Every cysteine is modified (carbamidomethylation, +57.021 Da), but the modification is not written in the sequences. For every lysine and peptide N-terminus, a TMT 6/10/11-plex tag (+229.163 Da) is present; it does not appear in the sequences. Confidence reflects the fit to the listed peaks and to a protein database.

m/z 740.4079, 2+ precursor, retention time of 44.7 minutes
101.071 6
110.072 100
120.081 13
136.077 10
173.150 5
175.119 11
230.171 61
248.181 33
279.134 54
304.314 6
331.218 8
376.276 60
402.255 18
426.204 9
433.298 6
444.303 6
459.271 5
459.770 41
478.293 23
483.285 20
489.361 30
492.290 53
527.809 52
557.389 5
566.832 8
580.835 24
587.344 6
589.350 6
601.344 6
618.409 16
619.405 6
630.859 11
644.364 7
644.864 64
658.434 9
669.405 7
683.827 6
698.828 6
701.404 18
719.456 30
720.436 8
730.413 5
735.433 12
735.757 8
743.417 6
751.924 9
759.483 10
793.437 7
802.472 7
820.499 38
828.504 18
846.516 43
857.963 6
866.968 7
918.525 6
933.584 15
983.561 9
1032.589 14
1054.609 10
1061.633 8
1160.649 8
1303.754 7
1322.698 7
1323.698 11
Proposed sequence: TILTTSHAFPY [secure]
Monoisotopic mass: 1478.7972 Da; Share of listed intensity explained: 43%; Backbone bonds with an ion: 9 of 10; Source protein: Dedicator of cytokinesis 7 (Dock7, A0A8I6ACL2); Location: 1956-1966; Taxon: Rattus norvegicus; Order not fixed by the main ion series: P10-Y11
Peak annotations: 110.072: H immonium, 120.081: F immonium, 136.077: Y immonium, 230.171: whole tag, 279.134: y2, 331.218: b1, 426.204: y3, 444.303: b2, 483.285: b7-H2O²⁺, 492.290: b7²⁺, 527.809: b8²⁺, 557.389: b3, 601.344: b9²⁺, 658.434: b4, 759.483: b5, 828.504: b6-H2O, 846.516: b6, 1054.609: b8

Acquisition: The sample comes from Rattus norvegicus. Enzymatic digestion was performed using trypsin. For these measurements the instrument was Q Exactive HF and fragmentation was done by HCD.